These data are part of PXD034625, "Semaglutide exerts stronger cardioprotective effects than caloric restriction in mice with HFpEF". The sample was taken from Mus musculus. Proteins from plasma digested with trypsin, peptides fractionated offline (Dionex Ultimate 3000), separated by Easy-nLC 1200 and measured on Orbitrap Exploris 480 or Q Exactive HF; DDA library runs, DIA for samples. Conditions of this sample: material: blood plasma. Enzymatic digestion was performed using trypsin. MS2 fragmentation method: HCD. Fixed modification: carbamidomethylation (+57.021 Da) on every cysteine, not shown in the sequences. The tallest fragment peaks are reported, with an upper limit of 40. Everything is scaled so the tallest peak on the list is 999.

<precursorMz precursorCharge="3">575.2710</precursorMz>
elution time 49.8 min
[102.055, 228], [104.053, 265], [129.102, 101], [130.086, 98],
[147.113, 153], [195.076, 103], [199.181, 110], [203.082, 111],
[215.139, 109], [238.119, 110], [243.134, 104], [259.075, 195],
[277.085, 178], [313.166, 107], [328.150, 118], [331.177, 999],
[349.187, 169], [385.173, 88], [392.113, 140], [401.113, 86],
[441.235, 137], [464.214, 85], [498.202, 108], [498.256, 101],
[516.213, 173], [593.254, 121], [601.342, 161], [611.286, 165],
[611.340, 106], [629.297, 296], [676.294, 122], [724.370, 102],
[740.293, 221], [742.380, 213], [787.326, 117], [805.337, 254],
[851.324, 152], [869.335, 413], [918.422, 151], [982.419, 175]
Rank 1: MGPTELLIEM(ox)EDW(ox)K (0.90)
Formula: C75H118N16O26S2 | Calculated monoisotopic mass: 1722.7845 Da | Matched intensity: 84% | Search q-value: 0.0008 | From protein: Fibrinogen beta chain (Fgb, Q8K0E8) | Residues: 325-338 | Species: Mus musculus | Neutral mass: 1722.791 Da | Order taken from the database: M1-E5
Explained peaks:
[102.055, 228] "imm E", [104.053, 265] "imm M", [129.102, 101] "y1-H2O", [130.086, 98] "y1-NH3",
[147.113, 153] "y1", [195.076, 103] "?", [199.181, 110] "?", [203.082, 111] "?",
[215.139, 109] "internal-EL-CO", [238.119, 110] "?", [243.134, 104] "internal-EL", [259.075, 195] "internal-EM(ox)-H2O",
[277.085, 178] "internal-EM(ox)", [313.166, 107] "?", [328.150, 118] "internal-PTE", [331.177, 999] "y2-H2O",
[349.187, 169] "y2", [385.173, 88] "internal-GPTE", [392.113, 140] "internal-M(ox)ED", [401.113, 86] "?",
[441.235, 137] "internal-PTEL", [464.214, 85] "y3", [498.202, 108] "b5-H2O", [498.256, 101] "?",
[516.213, 173] "b5", [593.254, 121] "y4", [601.342, 161] "?", [611.286, 165] "b6-H2O",
[611.340, 106] "?", [629.297, 296] "b6", [676.294, 122] "y5-CH4SO", [724.370, 102] "b7-H2O",
[740.293, 221] "y5", [742.380, 213] "b7", [787.326, 117] "?", [805.337, 254] "y6-CH4SO",
[851.324, 152] "y6-H2O", [869.335, 413] "y6", [918.422, 151] "y7-CH4SO", [982.419, 175] "y7"